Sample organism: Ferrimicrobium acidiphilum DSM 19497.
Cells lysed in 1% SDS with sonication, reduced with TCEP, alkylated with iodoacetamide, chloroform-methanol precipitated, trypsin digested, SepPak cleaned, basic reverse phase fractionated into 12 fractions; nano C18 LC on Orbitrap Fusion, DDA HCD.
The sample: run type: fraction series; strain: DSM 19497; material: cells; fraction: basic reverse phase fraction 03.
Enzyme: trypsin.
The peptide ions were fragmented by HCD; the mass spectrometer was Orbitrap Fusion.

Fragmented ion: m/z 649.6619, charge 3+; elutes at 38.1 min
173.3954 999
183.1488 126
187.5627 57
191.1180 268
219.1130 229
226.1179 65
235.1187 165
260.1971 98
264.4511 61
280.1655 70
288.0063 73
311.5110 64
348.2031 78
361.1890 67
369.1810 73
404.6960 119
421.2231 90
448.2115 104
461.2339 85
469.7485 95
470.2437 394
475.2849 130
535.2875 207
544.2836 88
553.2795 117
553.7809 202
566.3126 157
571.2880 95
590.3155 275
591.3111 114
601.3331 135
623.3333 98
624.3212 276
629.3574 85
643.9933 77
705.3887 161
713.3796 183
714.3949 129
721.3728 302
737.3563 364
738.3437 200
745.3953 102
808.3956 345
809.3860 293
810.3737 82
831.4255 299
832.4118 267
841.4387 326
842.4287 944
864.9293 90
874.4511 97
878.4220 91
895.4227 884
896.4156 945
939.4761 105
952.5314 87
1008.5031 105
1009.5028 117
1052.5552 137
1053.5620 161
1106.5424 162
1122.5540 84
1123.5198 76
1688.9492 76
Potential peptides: no peptide assigned